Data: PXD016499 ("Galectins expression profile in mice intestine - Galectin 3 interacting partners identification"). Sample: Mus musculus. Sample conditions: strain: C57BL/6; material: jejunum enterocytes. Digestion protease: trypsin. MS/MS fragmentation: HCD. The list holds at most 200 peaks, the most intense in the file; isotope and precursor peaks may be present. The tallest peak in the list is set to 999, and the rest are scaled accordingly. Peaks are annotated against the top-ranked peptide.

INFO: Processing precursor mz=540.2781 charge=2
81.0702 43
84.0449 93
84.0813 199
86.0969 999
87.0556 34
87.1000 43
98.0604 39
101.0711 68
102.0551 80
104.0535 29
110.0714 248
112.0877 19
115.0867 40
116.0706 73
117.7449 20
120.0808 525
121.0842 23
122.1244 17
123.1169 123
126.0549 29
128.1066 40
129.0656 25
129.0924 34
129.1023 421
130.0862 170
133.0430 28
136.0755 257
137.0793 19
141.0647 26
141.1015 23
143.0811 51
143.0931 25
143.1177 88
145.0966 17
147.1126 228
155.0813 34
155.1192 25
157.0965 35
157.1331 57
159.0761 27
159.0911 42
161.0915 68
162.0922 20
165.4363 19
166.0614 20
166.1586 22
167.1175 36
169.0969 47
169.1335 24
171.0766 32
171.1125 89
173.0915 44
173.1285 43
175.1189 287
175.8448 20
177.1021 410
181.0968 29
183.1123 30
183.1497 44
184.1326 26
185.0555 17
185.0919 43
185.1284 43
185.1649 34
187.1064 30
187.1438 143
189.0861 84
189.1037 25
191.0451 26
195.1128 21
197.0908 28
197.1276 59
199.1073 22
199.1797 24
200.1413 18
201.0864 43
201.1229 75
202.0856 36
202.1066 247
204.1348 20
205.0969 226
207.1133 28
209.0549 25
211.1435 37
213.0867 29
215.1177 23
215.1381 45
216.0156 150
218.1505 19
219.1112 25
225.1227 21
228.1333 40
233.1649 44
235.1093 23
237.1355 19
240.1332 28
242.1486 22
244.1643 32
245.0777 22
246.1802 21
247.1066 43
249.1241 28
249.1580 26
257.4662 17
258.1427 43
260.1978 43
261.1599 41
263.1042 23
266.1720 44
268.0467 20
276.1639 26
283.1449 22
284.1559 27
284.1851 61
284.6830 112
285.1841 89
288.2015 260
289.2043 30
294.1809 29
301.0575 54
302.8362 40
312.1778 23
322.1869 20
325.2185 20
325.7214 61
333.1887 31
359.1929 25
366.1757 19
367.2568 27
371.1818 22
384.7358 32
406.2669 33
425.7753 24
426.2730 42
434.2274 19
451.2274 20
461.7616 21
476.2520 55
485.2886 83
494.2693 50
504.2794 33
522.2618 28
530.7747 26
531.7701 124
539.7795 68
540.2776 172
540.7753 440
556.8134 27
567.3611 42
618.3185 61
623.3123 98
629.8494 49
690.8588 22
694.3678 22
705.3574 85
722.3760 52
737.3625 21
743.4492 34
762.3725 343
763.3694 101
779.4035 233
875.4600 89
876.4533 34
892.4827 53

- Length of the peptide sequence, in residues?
  Length: 10 residues.

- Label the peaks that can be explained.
  175.12	y1
288.20	y2
504.28	y4
618.32	y5
705.36	y6
762.37	y7
875.46	y8
205.10	b2
177.10	a2
531.77	precursor-NH3(2+)
540.28	precursor(2+)
240.13	internal LGS-H2O
258.14	internal LGS
86.10	immonium L/I
87.06	immonium N
112.09	immonium R-NH3
120.08	immonium F
87.10	immonium L/I isotope
121.08	immonium F isotope
289.20	y2 isotope
763.37	y7 isotope

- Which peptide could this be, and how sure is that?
  GFLGSNTDLR
Confidence: 99%

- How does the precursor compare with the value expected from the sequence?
  The m/z calculates to 540.2776, so the error is +0.9 ppm.